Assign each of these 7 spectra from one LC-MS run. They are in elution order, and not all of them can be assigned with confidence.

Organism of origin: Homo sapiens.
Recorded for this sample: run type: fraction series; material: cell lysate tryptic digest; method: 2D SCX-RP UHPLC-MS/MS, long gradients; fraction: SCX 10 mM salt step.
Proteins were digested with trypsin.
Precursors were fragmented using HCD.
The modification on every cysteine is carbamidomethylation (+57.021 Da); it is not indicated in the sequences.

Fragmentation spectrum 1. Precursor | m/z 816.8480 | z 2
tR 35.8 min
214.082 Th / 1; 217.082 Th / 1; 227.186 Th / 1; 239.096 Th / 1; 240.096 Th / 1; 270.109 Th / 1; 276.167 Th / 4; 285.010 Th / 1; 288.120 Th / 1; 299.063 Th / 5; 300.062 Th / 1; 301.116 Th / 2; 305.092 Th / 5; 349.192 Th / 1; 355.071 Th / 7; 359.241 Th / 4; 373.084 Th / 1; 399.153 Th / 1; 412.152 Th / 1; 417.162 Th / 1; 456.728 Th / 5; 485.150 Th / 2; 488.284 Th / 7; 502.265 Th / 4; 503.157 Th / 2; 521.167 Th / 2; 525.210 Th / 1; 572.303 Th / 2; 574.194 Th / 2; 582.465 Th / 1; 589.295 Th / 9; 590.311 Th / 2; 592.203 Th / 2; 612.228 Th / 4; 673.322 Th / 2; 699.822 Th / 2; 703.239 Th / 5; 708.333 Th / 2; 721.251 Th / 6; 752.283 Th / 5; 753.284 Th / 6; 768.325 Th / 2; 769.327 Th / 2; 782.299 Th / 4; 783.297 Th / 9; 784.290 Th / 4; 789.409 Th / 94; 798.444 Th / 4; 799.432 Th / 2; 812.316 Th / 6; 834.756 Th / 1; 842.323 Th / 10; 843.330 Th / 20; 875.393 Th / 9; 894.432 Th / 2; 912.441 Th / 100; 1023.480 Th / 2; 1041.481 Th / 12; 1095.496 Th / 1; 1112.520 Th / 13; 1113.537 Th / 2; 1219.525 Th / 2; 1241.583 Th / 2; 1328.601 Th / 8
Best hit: SGCSEAQ[+0.9840]PPESPETR, probability 0.99
Molecular formula: C64H101N19O29S | Monoisotopic mass: 1631.6733 Da | Mass error: +5.0 ppm | Share of listed intensity explained: 45% | Protein's organism: Homo sapiens
Assigned peaks: 217.08 [SE internal]; 270.11 [SEA-H2O internal]; 276.17 [y2+]; 288.12 [SEA internal]; 305.09 [b3+]; 417.16 [SEAQ[+0.9840] internal]; 456.73 [y8++]; 502.27 [y4+]; 503.16 [b5-H2O+]; 521.17 [b5+]; 574.19 [b6-H2O+]; 589.30 [y5+]; 592.20 [b6+]; 703.24 [b7-H2O+]; 721.25 [b7+]; 894.43 [y8-H2O+]; 912.44 [y8+]; 1023.48 [y9-H2O+]; 1041.48 [y9+]; 1095.50 [y10-NH3+]; 1112.52 [y10+]; 1241.58 [y11+]; 1328.60 [y12+]

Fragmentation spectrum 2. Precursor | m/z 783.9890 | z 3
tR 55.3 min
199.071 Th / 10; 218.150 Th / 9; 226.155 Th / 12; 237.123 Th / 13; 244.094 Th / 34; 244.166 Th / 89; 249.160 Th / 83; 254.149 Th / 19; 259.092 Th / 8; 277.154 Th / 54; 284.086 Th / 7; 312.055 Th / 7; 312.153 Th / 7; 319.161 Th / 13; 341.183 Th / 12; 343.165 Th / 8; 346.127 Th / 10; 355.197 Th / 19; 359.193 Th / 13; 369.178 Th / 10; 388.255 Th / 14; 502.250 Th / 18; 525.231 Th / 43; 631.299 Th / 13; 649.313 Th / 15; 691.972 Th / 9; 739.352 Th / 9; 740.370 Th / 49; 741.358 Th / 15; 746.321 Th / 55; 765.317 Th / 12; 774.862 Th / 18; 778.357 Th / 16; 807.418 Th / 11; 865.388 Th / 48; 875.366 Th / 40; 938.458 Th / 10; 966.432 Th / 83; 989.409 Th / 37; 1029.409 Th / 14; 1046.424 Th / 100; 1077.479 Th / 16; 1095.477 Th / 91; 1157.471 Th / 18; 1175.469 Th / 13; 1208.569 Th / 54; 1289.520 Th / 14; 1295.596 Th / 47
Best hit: IYYSEETSSDQGNEDEEEPK via the M+1 peak, probability 0.85; else IYYSEETSSDQ[+0.9840]GNEDEEEPK, probability 0.05
Molecular formula: C97H141N23O45 | Monoisotopic mass: 2347.9452 Da | Share of listed intensity explained: 48% | Protein's organism: Homo sapiens
Assigned peaks, taking the likeliest candidate: 226.16 [y2-H2O+]; 244.09 [DQ internal]; 244.17 [y2+]; 249.16 [a2+]; 259.09 [EE internal]; 277.15 [b2+]; 346.13 [SEE internal]; 355.20 [y3-H2O+]; 502.25 [y4+]; 631.30 [y5+]; 746.32 [y6+]; 875.37 [y7+]; 989.41 [y8+]; 1029.41 [y9-NH3+]; 1046.42 [y9+]; 1157.47 [b10-H2O+]; 1175.47 [b10+]; 1289.52 [y11+]
Likely co-fragmented peptide: ASLSLETSESSQEAK, 2+, precursor 783.88. Ions: 218.15 [y2+]; 359.19 [b4+]; 649.31 [y6+]; 778.36 [y7+]; 865.39 [y8+]; 1095.48 [y10+]; 1208.57 [y11+]; 1295.60 [y12+]

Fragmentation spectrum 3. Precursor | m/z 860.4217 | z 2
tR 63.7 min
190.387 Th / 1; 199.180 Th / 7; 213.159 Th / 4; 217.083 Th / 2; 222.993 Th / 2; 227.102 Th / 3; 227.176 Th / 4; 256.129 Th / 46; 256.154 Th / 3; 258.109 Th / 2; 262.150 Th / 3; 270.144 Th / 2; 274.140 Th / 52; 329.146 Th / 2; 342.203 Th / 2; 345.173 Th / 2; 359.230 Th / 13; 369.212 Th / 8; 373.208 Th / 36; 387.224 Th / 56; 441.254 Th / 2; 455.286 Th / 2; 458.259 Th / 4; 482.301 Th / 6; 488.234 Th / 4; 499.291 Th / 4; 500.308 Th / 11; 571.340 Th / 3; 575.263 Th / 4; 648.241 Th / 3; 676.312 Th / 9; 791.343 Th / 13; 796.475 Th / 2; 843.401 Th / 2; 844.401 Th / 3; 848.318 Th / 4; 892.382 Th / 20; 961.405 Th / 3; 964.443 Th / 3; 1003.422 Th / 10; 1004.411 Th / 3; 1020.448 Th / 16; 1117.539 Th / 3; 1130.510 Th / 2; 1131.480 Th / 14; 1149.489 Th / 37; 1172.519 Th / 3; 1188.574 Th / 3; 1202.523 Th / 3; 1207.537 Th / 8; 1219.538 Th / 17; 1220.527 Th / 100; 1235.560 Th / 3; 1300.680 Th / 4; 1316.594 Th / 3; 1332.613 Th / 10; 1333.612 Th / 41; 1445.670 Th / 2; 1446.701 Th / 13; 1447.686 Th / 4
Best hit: SSVLIAQ[+0.9840]QTDTSDPEK, probability 0.99
Molecular formula: C71H118N18O31 | Monoisotopic mass: 1718.8210 Da | Mass error: +4.5 ppm | Share of listed intensity explained: 83% | Protein's organism: Homo sapiens
Assigned peaks: 199.18 [LI-CO internal]; 213.16 [VL internal]; 217.08 [TD internal]; 227.10 [PE internal]; 227.18 [LI internal]; 256.13 [b3-H2O+]; 258.11 [Q[+0.9840]Q internal]; 274.14 [b3+]; 329.15 [AQ[+0.9840]Q internal]; 359.23 [a4+]; 369.21 [b4-H2O+]; 373.21 [y3+]; 387.22 [b4+]; 482.30 [b5-H2O+]; 488.23 [y4+]; 500.31 [b5+]; 571.34 [b6+]; 575.26 [y5+]; 676.31 [y6+]; 791.34 [y7+]; 892.38 [y8+]; 1003.42 [y9-NH3+]; 1020.45 [y9+]; 1131.48 [y10-H2O+]; 1149.49 [y10+]; 1202.52 [y11-H2O+]; 1220.53 [y11+]; 1316.59 [y12-NH3+]; 1333.61 [y12+]; 1446.70 [y13+]

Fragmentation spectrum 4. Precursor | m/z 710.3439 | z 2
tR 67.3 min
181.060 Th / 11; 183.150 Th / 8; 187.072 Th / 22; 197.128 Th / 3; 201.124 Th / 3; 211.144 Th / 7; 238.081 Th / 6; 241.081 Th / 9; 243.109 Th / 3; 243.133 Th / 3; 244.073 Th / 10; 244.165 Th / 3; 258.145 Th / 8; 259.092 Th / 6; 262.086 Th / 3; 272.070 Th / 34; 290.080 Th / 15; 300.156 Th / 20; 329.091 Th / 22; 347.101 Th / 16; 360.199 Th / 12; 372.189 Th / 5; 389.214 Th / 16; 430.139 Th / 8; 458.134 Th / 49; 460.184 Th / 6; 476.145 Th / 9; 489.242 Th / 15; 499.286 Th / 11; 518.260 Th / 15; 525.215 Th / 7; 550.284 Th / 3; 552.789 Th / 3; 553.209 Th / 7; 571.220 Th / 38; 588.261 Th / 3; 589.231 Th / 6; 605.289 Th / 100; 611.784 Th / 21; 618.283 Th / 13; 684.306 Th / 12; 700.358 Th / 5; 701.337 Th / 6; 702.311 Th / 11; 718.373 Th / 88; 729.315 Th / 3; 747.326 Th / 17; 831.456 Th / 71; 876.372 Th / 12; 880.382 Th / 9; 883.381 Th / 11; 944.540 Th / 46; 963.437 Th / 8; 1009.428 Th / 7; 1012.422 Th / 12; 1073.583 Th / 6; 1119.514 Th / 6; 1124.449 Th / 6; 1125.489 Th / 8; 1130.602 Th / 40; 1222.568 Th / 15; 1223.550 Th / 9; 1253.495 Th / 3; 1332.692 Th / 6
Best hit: ECGQ[+0.9840]LLISENQK, probability 0.99
Molecular formula: C58H98N16O23S | Monoisotopic mass: 1418.6711 Da | Mass error: +1.5 ppm | Share of listed intensity explained: 70% | Protein's organism: Homo sapiens
Assigned peaks: 187.07 [GQ[+0.9840] internal]; 201.12 [IS internal]; 243.11 [NQ internal]; 243.13 [Q[+0.9840]L internal]; 258.15 [y2-NH3+]; 262.09 [a2+]; 272.07 [b2-H2O+]; 290.08 [b2+]; 300.16 [GQ[+0.9840]L internal]; 329.09 [b3-H2O+]; 347.10 [b3+]; 372.19 [y3-NH3+]; 389.21 [y3+]; 458.13 [b4-H2O+]; 460.18 [CGQ[+0.9840]L internal]; 476.15 [b4+]; 518.26 [y4+]; 571.22 [b5-H2O+]; 588.26 [y5-NH3+]; 589.23 [b5+]; 605.29 [y5+]; 684.31 [b6-H2O+]; 700.36 [y6-H2O+]; 701.34 [precursor-H2O++]; 702.31 [b6+]; 718.37 [y6+]; 831.46 [y7+]; 944.54 [y8+]; 1073.58 [y9+]; 1130.60 [y10+]

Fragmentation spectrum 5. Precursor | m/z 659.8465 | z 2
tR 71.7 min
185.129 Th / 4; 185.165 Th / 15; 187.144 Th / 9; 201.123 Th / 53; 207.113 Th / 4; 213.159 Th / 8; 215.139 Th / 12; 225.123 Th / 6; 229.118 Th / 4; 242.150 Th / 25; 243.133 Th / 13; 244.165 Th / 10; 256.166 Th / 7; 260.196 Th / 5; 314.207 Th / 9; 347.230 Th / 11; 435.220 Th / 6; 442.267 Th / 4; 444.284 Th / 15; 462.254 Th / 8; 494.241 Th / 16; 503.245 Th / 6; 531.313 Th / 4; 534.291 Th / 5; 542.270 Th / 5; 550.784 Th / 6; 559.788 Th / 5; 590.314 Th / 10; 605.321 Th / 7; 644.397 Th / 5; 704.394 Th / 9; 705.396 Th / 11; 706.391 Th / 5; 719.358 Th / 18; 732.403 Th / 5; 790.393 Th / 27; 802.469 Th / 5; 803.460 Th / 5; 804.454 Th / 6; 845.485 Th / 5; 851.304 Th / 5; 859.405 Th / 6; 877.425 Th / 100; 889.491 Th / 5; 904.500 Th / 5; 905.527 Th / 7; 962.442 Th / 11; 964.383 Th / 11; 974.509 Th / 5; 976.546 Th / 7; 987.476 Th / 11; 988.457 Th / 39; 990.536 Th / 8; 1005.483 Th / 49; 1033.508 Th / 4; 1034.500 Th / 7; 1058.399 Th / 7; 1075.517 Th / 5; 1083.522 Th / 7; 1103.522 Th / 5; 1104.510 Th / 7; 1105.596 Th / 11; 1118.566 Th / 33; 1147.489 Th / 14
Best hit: SIIQSAQ[+0.9840]QDSIK, probability 0.95
Molecular formula: C55H95N15O22 | Monoisotopic mass: 1317.6776 Da | Mass error: +0.6 ppm | Share of listed intensity explained: 57% | Protein's organism: Homo sapiens
Assigned peaks: 201.12 [b2+]; 242.15 [IQ internal]; 260.20 [y2+]; 314.21 [b3+]; 347.23 [y3+]; 442.27 [b4+]; 462.25 [y4+]; 494.24 [y9-H2O++]; 503.25 [y9++]; 550.78 [y10-H2O++]; 559.79 [y10++]; 590.31 [y5+]; 719.36 [y6+]; 790.39 [y7+]; 877.43 [y8+]; 987.48 [y9-H2O+]; 988.46 [y9-NH3+]; 1005.48 [y9+]; 1118.57 [y10+]

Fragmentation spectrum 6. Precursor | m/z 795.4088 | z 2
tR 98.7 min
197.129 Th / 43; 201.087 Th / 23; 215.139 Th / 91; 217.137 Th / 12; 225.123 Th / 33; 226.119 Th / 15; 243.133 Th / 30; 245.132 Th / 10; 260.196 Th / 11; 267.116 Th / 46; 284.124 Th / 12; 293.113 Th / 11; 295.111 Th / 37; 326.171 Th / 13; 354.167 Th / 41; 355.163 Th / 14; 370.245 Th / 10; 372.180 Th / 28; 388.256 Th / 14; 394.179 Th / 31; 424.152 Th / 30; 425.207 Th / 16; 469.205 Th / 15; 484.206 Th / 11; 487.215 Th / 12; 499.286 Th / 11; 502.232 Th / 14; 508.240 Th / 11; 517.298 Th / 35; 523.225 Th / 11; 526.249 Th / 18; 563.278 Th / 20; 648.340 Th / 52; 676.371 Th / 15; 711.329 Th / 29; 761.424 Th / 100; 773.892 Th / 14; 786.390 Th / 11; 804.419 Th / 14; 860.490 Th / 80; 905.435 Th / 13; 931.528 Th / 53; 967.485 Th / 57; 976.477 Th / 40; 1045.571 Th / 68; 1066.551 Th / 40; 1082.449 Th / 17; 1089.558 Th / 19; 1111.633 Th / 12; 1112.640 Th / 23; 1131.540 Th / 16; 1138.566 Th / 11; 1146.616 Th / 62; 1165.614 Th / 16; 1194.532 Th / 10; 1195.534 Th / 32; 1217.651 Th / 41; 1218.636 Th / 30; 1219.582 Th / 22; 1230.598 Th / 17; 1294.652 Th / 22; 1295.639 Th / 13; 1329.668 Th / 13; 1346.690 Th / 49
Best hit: EIEATNAVLMEQIK via the M+1 peak, probability 0.90
Molecular formula: C68H117N17O24S | Monoisotopic mass: 1587.8178 Da | Share of listed intensity explained: 54%
Assigned peaks: 201.09 [EA internal]; 215.14 [a2+]; 217.14 [LM-CO internal]; 225.12 [b2-H2O+]; 243.13 [b2+]; 245.13 [LM internal]; 260.20 [y2+]; 354.17 [b3-H2O+]; 370.25 [y3-H2O+]; 372.18 [b3+]; 388.26 [y3+]; 425.21 [b4-H2O+]; 499.29 [y4-H2O+]; 502.23 [LMEQ internal]; 517.30 [y4+]; 526.25 [b5-H2O+]; 648.34 [y5+]; 711.33 [b7-H2O+]; 761.42 [y6+]; 860.49 [y7+]; 931.53 [y8+]; 1045.57 [y9+]; 1146.62 [y10+]; 1217.65 [y11+]; 1329.67 [y12-NH3+]; 1346.69 [y12+]

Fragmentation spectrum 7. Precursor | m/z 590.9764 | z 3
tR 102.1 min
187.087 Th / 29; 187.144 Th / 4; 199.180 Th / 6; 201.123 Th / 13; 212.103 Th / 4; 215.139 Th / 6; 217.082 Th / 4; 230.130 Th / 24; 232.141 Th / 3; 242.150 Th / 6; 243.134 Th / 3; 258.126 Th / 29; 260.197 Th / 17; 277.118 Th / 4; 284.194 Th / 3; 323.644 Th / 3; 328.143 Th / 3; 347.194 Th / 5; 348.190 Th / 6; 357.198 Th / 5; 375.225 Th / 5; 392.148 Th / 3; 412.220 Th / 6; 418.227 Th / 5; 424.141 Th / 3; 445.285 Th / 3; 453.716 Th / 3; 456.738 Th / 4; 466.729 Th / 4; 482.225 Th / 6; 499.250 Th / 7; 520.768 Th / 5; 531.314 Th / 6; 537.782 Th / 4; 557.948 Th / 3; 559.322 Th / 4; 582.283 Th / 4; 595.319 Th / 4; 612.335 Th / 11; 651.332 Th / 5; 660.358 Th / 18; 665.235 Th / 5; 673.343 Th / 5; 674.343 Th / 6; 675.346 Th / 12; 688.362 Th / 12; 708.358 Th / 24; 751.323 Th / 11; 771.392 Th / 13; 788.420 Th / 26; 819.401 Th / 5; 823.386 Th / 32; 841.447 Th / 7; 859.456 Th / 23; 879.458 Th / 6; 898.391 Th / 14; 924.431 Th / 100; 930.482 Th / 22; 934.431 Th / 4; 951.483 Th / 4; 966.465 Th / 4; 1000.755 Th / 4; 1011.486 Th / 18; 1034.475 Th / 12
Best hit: LQQQ[+0.9840]LTQAAQELAAEK, probability 0.35; else LQQ[+0.9840]QLTQAAQELAAEK, probability 0.35; else LQ[+0.9840]QQLTQAAQELAAEK, probability 0.30
Protein's organism: Homo sapiens
Assigned peaks, taking the likeliest candidate: 242.15 [b2+]; 347.19 [y3+]; 418.23 [y4+]; 456.74 [y9-H2O++]; 482.23 [b4-NH3+]; 499.25 [b4+]; 520.77 [y10-H2O++]; 531.31 [y5+]; 612.34 [b5+]; 660.36 [y6+]; 771.39 [y7-NH3+]; 788.42 [y7+]; 841.45 [b7+]; 859.46 [y8+]; 930.48 [y9+]